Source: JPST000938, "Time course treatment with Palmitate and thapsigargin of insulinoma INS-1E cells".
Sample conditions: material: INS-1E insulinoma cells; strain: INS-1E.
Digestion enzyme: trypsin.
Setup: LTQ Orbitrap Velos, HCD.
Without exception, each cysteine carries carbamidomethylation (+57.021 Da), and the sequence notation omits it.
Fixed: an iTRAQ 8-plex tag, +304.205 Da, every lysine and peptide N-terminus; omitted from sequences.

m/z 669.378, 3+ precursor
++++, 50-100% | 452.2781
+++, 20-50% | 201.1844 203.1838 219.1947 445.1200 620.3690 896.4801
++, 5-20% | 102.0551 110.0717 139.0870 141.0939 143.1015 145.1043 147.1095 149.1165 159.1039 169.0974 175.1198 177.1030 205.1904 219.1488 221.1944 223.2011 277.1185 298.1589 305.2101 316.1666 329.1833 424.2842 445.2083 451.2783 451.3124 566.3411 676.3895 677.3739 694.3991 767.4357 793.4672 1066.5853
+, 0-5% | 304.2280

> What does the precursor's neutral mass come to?
M = (m/z − 1.00728) × 3 = 2005.112 Da.

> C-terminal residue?
D = aspartate.

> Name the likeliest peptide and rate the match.
FPAFELGFVQKD
Probability: 0.99

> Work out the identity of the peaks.
E immonium at 102.0551; int. PA at 169.0974; int. FE at 277.1185; whole tag at 305.2101; int. PAF at 316.1666; a1 at 424.2842; int. PAFE at 445.2083; b1 at 452.2781; y2 at 566.3411; b3 at 620.3690; y3-18 at 676.3895; y3-17 at 677.3739; y3 at 694.3991; b4 at 767.4357; y4 at 793.4672; b5 at 896.4801; b7 at 1066.5853

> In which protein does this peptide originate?
LanC like glutathione S-transferase 2 (Lancl2, A0ABK0LJ32, Rattus norvegicus), residues 503 to 514.

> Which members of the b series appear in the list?
b1, b3, b4, b5 and b7.